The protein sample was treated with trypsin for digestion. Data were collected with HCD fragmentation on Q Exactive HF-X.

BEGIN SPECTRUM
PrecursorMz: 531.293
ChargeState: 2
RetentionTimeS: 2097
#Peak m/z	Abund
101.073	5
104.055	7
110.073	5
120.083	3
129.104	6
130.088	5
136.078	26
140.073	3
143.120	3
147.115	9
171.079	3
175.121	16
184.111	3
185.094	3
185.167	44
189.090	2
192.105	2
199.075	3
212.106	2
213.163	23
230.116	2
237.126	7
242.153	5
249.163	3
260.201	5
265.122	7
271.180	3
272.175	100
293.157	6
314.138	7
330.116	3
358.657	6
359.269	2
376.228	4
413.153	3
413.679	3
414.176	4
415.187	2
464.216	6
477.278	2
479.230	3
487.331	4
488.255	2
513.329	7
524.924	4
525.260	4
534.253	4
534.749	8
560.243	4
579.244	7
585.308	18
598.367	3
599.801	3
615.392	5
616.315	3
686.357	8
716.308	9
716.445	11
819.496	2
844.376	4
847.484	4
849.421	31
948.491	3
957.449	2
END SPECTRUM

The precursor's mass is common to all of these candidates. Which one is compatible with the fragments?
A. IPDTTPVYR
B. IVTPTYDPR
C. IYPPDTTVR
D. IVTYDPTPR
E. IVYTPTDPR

The answer is E. Looking at matched b and y ions, we get 2 for A, 5 for B, 2 for C, 8 for D and 11 for E.

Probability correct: 0.99
Peak annotations: y1+ at 175.121, y2+ at 272.175, y4+ at 488.255, y5+ at 585.308, y5++ at 293.157, y6+ at 686.357, y7+ at 849.421, y8+ at 948.491, b2+ at 213.163, b3+ at 376.228, b4+ at 477.278, a2+ at 185.167, internal-YT-CO at 237.126, internal-YT at 265.122, internal-PTD at 314.138, internal-TPTD at 415.187, imm. Y at 136.078
Likely co-fragmented peptide: ESMTQQVIK, 2+, precursor 532.28. Ions: y1+ at 147.115, y2+ at 260.201, y3+ at 359.269, y4+ at 487.331, y5+ at 615.392, y6+ at 716.445, y7+ at 847.484